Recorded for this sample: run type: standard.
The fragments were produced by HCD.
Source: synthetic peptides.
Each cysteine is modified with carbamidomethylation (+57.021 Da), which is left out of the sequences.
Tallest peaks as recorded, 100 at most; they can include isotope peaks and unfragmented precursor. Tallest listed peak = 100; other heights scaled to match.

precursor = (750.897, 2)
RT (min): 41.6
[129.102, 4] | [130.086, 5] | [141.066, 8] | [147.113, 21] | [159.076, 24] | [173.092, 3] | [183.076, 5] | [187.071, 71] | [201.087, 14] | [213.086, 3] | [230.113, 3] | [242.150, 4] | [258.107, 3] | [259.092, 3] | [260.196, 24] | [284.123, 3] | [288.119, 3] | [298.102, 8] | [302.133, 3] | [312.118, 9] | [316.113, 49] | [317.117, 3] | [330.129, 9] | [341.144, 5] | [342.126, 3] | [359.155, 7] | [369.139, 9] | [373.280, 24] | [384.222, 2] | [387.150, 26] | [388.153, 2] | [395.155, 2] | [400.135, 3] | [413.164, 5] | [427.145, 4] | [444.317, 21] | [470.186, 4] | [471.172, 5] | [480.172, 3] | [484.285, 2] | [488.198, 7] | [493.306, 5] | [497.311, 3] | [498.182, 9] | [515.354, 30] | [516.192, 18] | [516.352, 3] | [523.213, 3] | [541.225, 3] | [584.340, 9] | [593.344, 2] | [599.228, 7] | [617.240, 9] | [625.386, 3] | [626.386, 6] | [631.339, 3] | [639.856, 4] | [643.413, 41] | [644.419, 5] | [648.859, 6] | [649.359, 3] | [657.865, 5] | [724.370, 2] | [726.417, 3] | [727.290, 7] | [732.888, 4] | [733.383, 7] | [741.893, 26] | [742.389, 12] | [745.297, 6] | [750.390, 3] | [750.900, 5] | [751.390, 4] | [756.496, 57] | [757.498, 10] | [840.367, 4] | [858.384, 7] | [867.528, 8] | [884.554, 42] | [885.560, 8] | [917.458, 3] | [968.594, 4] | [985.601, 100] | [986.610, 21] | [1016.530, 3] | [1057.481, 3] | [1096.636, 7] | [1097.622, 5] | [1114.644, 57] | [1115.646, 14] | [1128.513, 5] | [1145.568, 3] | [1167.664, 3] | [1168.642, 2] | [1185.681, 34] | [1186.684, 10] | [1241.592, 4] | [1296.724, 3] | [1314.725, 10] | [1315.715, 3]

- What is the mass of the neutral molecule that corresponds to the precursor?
  Multiplying (m/z − 1.00728) by 2 gives a neutral mass of 1499.779 Da.

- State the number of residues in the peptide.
  Length: 14 residues.

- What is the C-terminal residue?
  Lysine (K)

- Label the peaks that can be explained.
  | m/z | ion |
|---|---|
| 147.11 | y1 |
| 260.20 | y2 |
| 373.28 | y3 |
| 444.32 | y4 |
| 515.35 | y5 |
| 643.41 | y6 |
| 756.50 | y7 |
| 884.55 | y8 |
| 985.60 | y9 |
| 493.31 | y9^2 |
| 1114.64 | y10 |
| 1185.68 | y11 |
| 593.34 | y11^2 |
| 1314.73 | y12 |
| 657.87 | y12^2 |
| 187.07 | b2 |
| 316.11 | b3 |
| 387.15 | b4 |
| 516.19 | b5 |
| 617.24 | b6 |
| 745.30 | b7 |
| 858.38 | b8 |
| 1057.48 | b10 |
| 1128.51 | b11 |
| 1241.59 | b12 |
| 129.10 | y1-H2O |
| 130.09 | y1-NH3 |
| 626.39 | y6-NH3 |
| 867.53 | y8-NH3 |
| 1096.64 | y10-H2O |
| 1097.62 | y10-NH3 |
| 1167.66 | y11-H2O |
| 584.34 | y11-H2O^2 |
| 1296.72 | y12-H2O |
| 648.86 | y12-H2O^2 |
| 298.10 | b3-H2O |
| 369.14 | b4-H2O |
| 498.18 | b5-H2O |
| 599.23 | b6-H2O |
| 727.29 | b7-H2O |
| 840.37 | b8-H2O |
| 159.08 | a2 |
| 288.12 | a3 |
| 359.16 | a4 |
| 488.20 | a5 |
| 741.89 | precursor-H2O^2 |
| 750.90 | precursor^2 |
| 173.09 | internal-EA-CO |
| 183.08 | internal-EA-H2O |
| 201.09 | internal-EA |
| 230.11 | internal-TQ |
| 242.15 | internal-QL |
| 259.09 | internal-EE |
| 284.12 | internal-AET-H2O |
| 302.13 | internal-AET |
| 312.12 | internal-EEA-H2O |
| 330.13 | internal-EEA |
| 384.22 | internal-LQAA |
| 317.12 | b3 isotope |
| 388.15 | b4 isotope |
| 644.42 | y6 isotope |
| 649.36 | y12-H2O^2 isotope |
| 742.39 | precursor-H2O^2 isotope |
| 757.50 | y7 isotope |
| 885.56 | y8 isotope |
| 986.61 | y9 isotope |
| 1115.65 | y10 isotope |
| 1186.68 | y11 isotope |

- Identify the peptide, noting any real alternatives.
  GEEAETQLQAALLK 99%

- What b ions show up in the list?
  b2, b3, b4, b5, b6, b7, b8, b10, b11 and b12.

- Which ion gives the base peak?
  The ion y9 gives the peak at m/z 985.601; it corresponds to the last 9 residues (TQLQAALLK), charge 1+.